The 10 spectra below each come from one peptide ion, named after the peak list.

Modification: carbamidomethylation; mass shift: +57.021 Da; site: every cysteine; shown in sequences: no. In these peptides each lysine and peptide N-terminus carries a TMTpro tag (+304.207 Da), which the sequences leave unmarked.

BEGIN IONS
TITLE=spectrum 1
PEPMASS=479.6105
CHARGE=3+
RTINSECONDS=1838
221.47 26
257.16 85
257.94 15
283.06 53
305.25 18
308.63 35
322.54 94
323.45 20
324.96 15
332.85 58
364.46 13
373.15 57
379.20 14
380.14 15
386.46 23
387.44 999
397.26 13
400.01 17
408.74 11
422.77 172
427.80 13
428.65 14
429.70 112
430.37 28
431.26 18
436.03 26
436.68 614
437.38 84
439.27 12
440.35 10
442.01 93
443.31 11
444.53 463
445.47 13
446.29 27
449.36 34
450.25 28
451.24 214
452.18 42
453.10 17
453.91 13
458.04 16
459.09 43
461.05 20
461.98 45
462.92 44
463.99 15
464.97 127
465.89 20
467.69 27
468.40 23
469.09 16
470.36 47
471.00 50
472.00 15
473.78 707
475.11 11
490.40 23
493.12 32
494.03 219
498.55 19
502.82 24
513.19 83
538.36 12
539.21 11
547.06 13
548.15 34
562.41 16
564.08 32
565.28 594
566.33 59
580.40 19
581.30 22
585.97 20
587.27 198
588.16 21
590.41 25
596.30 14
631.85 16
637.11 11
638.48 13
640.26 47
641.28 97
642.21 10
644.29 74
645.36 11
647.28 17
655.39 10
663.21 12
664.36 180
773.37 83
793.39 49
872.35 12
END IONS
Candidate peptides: {"HAMEVNK": 0.99}
Mods: only the fixed ones
Precursor mass error: -0.4 ppm
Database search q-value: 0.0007
Taxon: Homo sapiens
Measured neutral mass: 1435.810 Da
Peak assignments: 257.16 -> b2++ | 322.54 -> b3++ | 387.44 -> b4++ | 436.68 -> b5++ | 451.24 -> y1 | 452.18 -> y1 iso1 | 473.78 -> parent-H2O+++ | 494.03 -> b6++ | 513.19 -> b2 | 565.28 -> y2 | 566.33 -> y2 iso1 | 644.29 -> b3 | 645.36 -> b3 iso1 | 664.36 -> y3 | 773.37 -> b4 | 793.39 -> y4

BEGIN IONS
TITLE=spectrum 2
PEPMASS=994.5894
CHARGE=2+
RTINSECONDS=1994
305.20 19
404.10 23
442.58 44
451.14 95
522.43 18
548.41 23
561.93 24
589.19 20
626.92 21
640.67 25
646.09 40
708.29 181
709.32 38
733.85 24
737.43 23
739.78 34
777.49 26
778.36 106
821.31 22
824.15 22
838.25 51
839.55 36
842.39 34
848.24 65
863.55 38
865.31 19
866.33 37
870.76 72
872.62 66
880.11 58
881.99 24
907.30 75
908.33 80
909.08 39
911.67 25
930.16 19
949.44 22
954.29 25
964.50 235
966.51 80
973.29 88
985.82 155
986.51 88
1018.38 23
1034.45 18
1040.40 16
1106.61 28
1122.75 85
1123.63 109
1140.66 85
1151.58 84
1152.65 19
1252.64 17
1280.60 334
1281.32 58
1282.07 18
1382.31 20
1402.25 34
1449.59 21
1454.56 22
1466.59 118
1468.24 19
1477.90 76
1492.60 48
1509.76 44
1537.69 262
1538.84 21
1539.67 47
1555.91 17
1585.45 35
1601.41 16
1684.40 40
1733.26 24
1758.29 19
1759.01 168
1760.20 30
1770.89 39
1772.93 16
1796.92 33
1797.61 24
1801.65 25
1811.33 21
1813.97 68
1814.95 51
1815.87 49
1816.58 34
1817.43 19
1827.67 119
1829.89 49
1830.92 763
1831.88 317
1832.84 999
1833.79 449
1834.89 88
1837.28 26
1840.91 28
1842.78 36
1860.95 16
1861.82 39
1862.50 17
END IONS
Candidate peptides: {"KEREEWAK": 0.98}
Mods: only the fixed ones
Precursor mass error: -1.5 ppm
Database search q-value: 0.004
Taxon: Homo sapiens
Measured neutral mass: 1987.164 Da
Peak assignments: 451.14 -> y1 | 708.29 -> y3 | 737.43 -> b1 | 866.33 -> b2 | 949.44 -> y5-NH3 | 966.51 -> y5 | 986.51 -> parent-NH3++ | 1123.63 -> a4 | 1151.58 -> b4 | 1152.65 -> b4 iso1 | 1280.60 -> b5 | 1449.59 -> b6-NH3 | 1466.59 -> b6 | 1509.76 -> a7 | 1537.69 -> b7 | 1538.84 -> b7 iso1

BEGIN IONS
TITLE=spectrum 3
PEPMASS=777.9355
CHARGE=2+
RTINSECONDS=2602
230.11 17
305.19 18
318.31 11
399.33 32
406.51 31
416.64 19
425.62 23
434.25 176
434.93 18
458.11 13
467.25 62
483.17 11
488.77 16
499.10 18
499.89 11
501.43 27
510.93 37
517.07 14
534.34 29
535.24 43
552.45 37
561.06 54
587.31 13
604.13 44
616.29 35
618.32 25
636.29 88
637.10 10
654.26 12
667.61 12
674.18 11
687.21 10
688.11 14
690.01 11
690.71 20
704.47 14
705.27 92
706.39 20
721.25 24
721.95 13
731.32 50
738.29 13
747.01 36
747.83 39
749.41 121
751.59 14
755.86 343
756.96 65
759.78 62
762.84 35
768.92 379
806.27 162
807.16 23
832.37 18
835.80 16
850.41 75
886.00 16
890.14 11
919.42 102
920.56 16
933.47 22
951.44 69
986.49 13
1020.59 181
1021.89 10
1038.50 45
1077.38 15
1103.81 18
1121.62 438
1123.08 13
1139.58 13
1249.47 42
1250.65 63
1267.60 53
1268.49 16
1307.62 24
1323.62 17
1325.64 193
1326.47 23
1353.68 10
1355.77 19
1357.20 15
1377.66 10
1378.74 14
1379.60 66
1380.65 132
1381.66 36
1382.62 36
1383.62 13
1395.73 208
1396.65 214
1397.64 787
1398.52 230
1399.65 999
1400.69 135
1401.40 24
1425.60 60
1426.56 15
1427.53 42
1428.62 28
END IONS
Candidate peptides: {"ETTLTTSTQIR": 0.99}
Mods: only the fixed ones
Precursor mass error: -1.3 ppm
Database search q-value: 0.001
Taxon: Homo sapiens
Measured neutral mass: 1553.856 Da
Peak assignments: 434.25 -> b1 | 535.24 -> b2 | 604.13 -> y5 | 618.32 -> b3-H2O | 636.29 -> b3 | 637.10 -> b3 iso1 | 705.27 -> y6 | 706.39 -> y6 iso1 | 731.32 -> b4-H2O | 749.41 -> b4 | 768.92 -> parent-H2O++ | 806.27 -> y7 | 807.16 -> y7 iso1 | 850.41 -> b5 | 919.42 -> y8 | 920.56 -> y8 iso1 | 933.47 -> b6-H2O | 951.44 -> b6 | 1020.59 -> y9 | 1038.50 -> b7 | 1121.62 -> y10 | 1250.65 -> b9-NH3 | 1267.60 -> b9 | 1268.49 -> b9 iso1 | 1380.65 -> b10 | 1381.66 -> b10 iso1

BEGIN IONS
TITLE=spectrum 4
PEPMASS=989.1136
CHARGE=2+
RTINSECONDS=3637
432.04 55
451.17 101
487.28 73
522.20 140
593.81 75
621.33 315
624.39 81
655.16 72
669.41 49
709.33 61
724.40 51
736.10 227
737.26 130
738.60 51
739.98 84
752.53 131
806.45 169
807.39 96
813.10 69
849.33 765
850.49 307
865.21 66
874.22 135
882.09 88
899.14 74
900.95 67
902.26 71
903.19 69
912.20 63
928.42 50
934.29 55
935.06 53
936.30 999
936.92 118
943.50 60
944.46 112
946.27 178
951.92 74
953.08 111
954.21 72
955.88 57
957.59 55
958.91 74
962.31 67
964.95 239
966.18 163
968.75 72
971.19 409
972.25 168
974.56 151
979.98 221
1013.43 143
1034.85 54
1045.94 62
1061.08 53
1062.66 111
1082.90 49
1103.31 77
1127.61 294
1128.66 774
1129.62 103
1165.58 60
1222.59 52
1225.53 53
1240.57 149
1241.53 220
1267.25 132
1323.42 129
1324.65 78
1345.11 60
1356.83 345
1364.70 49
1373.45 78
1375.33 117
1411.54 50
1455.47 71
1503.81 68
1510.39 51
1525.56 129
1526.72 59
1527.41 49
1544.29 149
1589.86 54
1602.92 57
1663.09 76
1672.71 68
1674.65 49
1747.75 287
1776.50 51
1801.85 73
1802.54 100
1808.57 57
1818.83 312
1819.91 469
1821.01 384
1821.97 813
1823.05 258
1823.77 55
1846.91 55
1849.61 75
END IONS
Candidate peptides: {"KLYDIDVAK": 0.99}
Mods: only the fixed ones
Precursor mass error: -0.1 ppm
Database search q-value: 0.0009
Taxon: Homo sapiens
Measured neutral mass: 1976.213 Da
Peak assignments: 451.17 -> y1 | 522.20 -> y2 | 621.33 -> y3 | 709.33 -> a1 | 849.33 -> y5 | 979.98 -> parent-H2O++ | 1013.43 -> b3 | 1127.61 -> y7 | 1128.66 -> b4 | 1129.62 -> b4 iso1 | 1222.59 -> y8-H2O | 1240.57 -> y8 | 1241.53 -> b5 | 1356.83 -> b6

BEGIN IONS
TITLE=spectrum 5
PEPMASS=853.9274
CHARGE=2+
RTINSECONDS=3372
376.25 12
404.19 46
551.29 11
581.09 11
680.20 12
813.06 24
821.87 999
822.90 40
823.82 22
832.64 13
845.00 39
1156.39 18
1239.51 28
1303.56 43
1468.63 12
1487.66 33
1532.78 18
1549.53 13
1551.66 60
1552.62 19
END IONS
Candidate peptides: {"VFSQNM[Oxidation]VGFSDR": 0.90}
Mods: oxidation on M6
Precursor mass error: -0.9 ppm
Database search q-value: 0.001
Taxon: Homo sapiens
Measured neutral mass: 1705.840 Da
Peak assignments: 376.25 -> a1 | 404.19 -> b1 | 551.29 -> b2 | 581.09 -> y5 | 845.00 -> parent-H2O++ | 1303.56 -> y11 | 1532.78 -> b11

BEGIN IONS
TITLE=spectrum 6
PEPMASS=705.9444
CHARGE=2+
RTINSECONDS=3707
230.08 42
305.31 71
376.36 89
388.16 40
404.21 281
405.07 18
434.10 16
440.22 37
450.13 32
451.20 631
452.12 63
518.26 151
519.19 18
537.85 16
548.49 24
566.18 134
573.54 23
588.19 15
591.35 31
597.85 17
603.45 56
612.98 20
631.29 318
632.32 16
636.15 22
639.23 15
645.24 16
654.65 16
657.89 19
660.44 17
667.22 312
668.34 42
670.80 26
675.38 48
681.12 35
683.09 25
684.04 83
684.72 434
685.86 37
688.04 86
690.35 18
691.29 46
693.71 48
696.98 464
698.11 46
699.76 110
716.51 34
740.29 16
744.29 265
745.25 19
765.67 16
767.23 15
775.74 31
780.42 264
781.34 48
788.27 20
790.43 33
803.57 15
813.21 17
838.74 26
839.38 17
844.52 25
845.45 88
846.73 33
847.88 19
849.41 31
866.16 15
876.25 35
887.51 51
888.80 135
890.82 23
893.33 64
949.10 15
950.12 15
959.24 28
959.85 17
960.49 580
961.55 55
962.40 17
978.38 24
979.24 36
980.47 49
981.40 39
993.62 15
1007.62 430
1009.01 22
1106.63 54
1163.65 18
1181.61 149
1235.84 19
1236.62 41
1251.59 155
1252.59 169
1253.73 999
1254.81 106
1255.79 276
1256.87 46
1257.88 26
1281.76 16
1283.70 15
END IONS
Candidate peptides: {"VNILTDK": 0.98}
Mods: only the fixed ones
Precursor mass error: +0.2 ppm
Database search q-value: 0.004
Taxon: Homo sapiens
Measured neutral mass: 1409.874 Da
Peak assignments: 404.21 -> b1 | 405.07 -> b1 iso1 | 451.20 -> y1 | 452.12 -> y1 iso1 | 518.26 -> b2 | 519.19 -> b2 iso1 | 566.18 -> y2 | 603.45 -> a3 | 631.29 -> b3 | 632.32 -> b3 iso1 | 667.22 -> y3 | 668.34 -> y3 iso1 | 696.98 -> parent-H2O++ | 744.29 -> b4 | 745.25 -> b4 iso1 | 780.42 -> y4 | 781.34 -> y4 iso1 | 845.45 -> b5 | 960.49 -> b6 | 961.55 -> b6 iso1 | 1007.62 -> y6

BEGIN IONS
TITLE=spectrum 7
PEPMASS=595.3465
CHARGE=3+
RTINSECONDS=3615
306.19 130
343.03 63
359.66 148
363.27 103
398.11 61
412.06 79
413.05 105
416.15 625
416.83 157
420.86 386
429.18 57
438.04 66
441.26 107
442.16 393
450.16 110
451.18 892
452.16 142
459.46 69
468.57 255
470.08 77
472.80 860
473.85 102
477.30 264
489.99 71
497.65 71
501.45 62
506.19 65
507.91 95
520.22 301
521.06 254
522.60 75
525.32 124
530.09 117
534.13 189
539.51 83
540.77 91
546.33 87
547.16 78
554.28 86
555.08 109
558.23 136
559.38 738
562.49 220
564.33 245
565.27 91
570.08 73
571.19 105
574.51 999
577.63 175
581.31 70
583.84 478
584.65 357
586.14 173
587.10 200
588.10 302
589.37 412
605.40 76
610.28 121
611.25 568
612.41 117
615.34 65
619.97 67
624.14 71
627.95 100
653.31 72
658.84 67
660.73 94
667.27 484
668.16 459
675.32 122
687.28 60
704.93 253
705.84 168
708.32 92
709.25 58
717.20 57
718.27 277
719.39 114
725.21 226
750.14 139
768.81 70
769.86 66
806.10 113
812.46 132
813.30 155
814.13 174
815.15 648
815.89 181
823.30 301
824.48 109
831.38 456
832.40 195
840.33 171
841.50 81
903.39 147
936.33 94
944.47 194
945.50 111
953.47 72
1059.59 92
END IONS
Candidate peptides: {"VNSIIIDNCK": 0.99}
Mods: only the fixed ones
Precursor mass error: +1.0 ppm
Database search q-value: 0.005
Taxon: Homo sapiens
Measured neutral mass: 1783.018 Da
Peak assignments: 306.19 -> y2++ | 363.27 -> y3++ | 416.15 -> b5++ | 451.18 -> y1 | 452.16 -> y1 iso1 | 472.80 -> b6++ | 477.30 -> y5++ | 534.13 -> y6++ | 589.37 -> parent-H2O+++ | 611.25 -> y2 | 612.41 -> y2 iso1 | 667.27 -> b9++ | 718.27 -> b4 | 719.39 -> b4 iso1 | 725.21 -> y3 | 823.30 -> y4-NH3 | 824.48 -> y4-NH3 iso1 | 831.38 -> b5 | 832.40 -> b5 iso1 | 840.33 -> y4 | 841.50 -> y4 iso1 | 944.47 -> b6 | 945.50 -> b6 iso1 | 953.47 -> y5 | 1059.59 -> b7

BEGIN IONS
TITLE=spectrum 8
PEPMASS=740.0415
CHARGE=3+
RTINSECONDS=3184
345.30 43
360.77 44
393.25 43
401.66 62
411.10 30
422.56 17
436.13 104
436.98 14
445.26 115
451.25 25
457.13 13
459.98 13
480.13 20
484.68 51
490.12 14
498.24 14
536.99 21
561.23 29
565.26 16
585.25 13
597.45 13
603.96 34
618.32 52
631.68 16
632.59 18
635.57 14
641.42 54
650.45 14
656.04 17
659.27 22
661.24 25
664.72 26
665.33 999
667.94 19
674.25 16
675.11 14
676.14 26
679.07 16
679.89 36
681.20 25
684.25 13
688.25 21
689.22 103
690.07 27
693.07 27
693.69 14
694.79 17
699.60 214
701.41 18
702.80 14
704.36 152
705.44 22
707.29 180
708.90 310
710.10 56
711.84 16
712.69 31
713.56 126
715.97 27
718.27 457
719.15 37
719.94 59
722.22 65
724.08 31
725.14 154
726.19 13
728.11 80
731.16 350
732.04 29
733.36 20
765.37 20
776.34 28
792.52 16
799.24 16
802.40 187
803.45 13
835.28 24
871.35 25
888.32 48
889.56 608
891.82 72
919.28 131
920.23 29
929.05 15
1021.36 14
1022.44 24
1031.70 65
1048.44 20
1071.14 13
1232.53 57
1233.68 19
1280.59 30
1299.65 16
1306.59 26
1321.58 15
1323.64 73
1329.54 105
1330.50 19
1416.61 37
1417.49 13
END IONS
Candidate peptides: {"NAAGAISPPSEPSDAITCR": 0.98}
Mods: only the fixed ones
Precursor mass error: +0.3 ppm
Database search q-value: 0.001
Taxon: Homo sapiens
Measured neutral mass: 2217.103 Da
Peak assignments: 436.13 -> y3 | 436.98 -> y3 iso1 | 445.26 -> b7++ | 561.23 -> b3 | 618.32 -> b4 | 641.42 -> b11-H2O++ | 665.33 -> y12++ | 689.22 -> b5 | 690.07 -> b5 iso1 | 708.90 -> y13++ | 718.27 -> y6-NH3 | 719.15 -> y6-NH3 iso1 | 802.40 -> b6 | 803.45 -> b6 iso1 | 871.35 -> b7-H2O | 889.56 -> b7 | 919.28 -> y8 | 920.23 -> y8 iso1 | 1022.44 -> b18++ | 1048.44 -> y9 | 1232.53 -> y11 | 1233.68 -> y11 iso1 | 1299.65 -> b11 | 1329.54 -> y12 | 1330.50 -> y12 iso1 | 1416.61 -> y13 | 1417.49 -> y13 iso1

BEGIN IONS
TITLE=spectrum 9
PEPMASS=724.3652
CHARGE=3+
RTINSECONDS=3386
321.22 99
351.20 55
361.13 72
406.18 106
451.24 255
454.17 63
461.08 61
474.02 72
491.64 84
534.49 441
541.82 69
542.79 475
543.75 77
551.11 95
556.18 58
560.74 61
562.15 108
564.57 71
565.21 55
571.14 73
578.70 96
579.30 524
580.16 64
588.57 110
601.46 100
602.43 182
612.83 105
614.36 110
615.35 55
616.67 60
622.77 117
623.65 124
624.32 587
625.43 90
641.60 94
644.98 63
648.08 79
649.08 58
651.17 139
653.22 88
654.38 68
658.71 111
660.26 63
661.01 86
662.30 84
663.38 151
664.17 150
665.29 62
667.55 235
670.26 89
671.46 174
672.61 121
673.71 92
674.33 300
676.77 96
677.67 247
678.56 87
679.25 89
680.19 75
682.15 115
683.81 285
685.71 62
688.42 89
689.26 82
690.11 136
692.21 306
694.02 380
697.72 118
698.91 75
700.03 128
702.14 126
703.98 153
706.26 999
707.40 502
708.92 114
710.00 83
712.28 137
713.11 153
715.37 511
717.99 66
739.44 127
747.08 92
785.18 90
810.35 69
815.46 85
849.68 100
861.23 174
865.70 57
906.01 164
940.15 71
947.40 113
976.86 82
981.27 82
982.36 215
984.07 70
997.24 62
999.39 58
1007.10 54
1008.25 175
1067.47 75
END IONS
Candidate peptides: {"QEQGAENEELHQLWR": 0.98}
Mods: only the fixed ones
Precursor mass error: +0.5 ppm
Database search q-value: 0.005
Taxon: Homo sapiens
Measured neutral mass: 2170.074 Da
Peak assignments: 361.13 -> y2 | 534.49 -> a2 | 602.43 -> y4 | 612.83 -> y9++ | 660.26 -> b9++ | 662.30 -> a3 | 677.67 -> y10++ | 713.11 -> y11++ | 739.44 -> y5 | 849.68 -> b12++ | 906.01 -> b13++ | 947.40 -> b6

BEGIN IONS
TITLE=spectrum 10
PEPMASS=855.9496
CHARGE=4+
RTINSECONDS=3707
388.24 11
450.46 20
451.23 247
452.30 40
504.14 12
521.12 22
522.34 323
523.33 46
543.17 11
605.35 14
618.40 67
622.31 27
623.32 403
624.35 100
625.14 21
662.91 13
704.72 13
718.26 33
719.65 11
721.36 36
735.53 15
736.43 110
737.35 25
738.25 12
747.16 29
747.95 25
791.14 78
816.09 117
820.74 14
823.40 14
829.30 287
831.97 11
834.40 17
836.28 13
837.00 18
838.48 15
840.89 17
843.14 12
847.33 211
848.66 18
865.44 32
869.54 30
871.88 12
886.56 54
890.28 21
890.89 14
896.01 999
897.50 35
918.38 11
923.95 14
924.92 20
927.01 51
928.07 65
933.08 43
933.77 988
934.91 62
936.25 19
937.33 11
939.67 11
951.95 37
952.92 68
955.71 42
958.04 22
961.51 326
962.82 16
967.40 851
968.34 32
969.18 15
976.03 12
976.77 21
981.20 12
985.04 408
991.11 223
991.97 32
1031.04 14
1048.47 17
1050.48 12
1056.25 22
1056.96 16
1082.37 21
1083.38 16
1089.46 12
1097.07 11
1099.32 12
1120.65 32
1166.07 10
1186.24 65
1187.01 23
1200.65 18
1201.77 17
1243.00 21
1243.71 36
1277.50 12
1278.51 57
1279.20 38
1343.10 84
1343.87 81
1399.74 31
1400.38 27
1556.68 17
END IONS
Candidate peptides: {"VKEMNERLEDEEEMNAELTAK": 0.99}
Mods: only the fixed ones
Precursor mass error: -1.2 ppm
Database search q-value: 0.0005
Measured neutral mass: 3419.769 Da
Peak assignments: 451.23 -> y1 | 452.30 -> y1 iso1 | 522.34 -> y2 | 523.33 -> y2 iso1 | 623.32 -> y3 | 624.35 -> y3 iso1 | 736.43 -> y4 | 737.35 -> y4 iso1 | 829.30 -> b15+++ | 847.33 -> y5-H2O or b16-NH3+++ | 865.44 -> y5 | 869.54 -> b9++ | 896.01 -> b17+++ | 927.01 -> b10++ | 933.77 -> b18+++ | 967.40 -> b19+++ | 991.11 -> b20+++ | 1056.25 -> b12++ | 1120.65 -> b13++ | 1186.24 -> b14++ | 1243.00 -> b15++ | 1278.51 -> b16++ | 1343.10 -> b17++ | 1399.74 -> b18++

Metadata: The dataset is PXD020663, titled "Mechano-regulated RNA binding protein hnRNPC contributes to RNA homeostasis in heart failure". This one is from Homo sapiens. Digestion protease: trypsin. Note that the data were acquired on Orbitrap Fusion Lumos with CID fragmentation. The fragment scans are low resolution (about ±0.5 m/z).